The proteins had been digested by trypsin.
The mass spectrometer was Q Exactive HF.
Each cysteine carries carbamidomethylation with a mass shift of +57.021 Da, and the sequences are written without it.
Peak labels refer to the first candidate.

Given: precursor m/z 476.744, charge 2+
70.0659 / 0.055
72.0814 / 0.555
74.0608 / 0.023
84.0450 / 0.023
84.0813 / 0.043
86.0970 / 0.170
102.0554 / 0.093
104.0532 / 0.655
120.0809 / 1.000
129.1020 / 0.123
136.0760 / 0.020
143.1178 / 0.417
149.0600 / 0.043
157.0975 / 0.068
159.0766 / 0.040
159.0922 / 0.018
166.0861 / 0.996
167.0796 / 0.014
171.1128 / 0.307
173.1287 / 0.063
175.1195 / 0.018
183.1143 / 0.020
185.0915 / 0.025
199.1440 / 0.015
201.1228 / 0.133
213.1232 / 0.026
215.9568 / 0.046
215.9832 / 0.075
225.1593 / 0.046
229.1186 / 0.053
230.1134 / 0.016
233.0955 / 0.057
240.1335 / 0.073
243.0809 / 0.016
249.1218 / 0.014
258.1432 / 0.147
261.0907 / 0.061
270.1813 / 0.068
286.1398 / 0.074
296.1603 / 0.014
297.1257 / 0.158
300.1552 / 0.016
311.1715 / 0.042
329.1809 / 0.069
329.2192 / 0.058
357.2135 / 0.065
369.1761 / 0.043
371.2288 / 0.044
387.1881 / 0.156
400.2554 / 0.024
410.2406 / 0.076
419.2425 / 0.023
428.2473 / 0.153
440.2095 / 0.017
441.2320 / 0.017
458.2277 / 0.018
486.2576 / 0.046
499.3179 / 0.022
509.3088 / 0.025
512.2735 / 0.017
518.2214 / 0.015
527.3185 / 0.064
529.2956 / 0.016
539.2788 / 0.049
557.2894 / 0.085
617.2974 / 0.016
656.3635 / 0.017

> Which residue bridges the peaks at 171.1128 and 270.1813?
The gap comes to 99.0685. The residue that fits is valine (V), residue mass 99.0684.

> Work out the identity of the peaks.
166.0861 = y1 +F; 297.1257 = y2 +M; 171.1128 = b2 +AV; 270.1813 = b3 +V; 371.2288 = b4 +T; 428.2473 = b5 +G; 527.3185 = b6 +V; 656.3635 = b7 +E; 410.2406 = b5-H2O; 509.3088 = b6-H2O; 143.1178 = a2; 400.2554 = a5; 129.1020 = GV-CO internal; 157.0975 = GV internal; 159.0766 = TG internal; 173.1287 = VT-CO internal; 183.1143 = VT-H2O internal; 199.1440 = VV internal; 201.1228 = VT internal; 229.1186 = VE internal; 233.0955 = EM-CO internal; 240.1335 = VTG-H2O internal; 243.0809 = EM-H2O internal; 258.1432 = VTG internal; 261.0907 = EM internal; 286.1398 = GVE internal; 357.2135 = VVTG internal; 387.1881 = TGVE internal; 72.0814 = Imm-V; 74.0608 = Imm-T; 84.0450 = Imm-E-H2O; 102.0554 = Imm-E; 104.0532 = Imm-M; 120.0809 = Imm-F

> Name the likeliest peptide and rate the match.
AVVTGVEMF (prob. 99%)

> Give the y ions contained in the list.
y1 and y2.